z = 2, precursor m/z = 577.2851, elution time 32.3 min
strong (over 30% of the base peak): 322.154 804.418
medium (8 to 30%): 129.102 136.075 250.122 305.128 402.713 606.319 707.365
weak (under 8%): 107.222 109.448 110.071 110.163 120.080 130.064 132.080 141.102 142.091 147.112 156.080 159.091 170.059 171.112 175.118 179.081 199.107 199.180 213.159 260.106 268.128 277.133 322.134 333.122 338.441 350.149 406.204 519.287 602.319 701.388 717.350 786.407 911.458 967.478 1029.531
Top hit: WYPTSISGSR
Reliability: near certain
Other contenders: none
Monoisotopic mass: 1152.5564 Da
Error: -0.6 ppm
Bonds covered: 7 of 9
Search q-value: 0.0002
Residues whose order the peaks leave open: S7-S9
Explained peaks: 136.075 -> imm. Y | 159.091 -> imm. W | 171.112 -> int. PT-CO | 175.118 -> y1 | 199.107 -> int. PT | 322.154 -> a2 | 350.149 -> b2 | 402.713 -> y8++ | 406.204 -> y4 | 519.287 -> y5 | 606.319 -> y6 | 707.365 -> y7 | 786.407 -> y8-H2O | 804.418 -> y8 | 967.478 -> y9

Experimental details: Taxonomy: Flavobacterium johnsoniae UW101. Conditions of this sample: strain: UW101; extract: SDS-PAGE gel bands, trypsin digest. Protein digestion was performed with trypsin. The peptides were measured on Orbitrap Fusion Lumos.